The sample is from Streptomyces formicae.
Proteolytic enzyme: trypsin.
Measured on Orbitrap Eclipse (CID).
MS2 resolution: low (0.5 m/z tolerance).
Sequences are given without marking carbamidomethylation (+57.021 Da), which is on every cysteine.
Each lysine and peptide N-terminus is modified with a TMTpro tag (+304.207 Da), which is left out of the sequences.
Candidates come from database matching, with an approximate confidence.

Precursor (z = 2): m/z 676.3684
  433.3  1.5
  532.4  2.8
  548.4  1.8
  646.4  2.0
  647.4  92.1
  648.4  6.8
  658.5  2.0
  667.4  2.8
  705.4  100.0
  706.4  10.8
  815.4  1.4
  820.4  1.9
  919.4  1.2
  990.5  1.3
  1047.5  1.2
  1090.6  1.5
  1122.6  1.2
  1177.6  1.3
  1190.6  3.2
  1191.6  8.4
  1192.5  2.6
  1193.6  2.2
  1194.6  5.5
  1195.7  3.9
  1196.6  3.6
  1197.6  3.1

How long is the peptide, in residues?
The peptide is 11 residues long.

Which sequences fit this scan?
GAVDPAGFASR [99%]

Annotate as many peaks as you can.
433.3 b2; 532.4 b3; 647.4 b4; 648.4 b4 iso1; 667.4 precursor-H2O++; 705.4 y7; 706.4 y7 iso1; 815.4 b6; 1090.6 b9; 1177.6 b10

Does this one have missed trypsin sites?
There are none.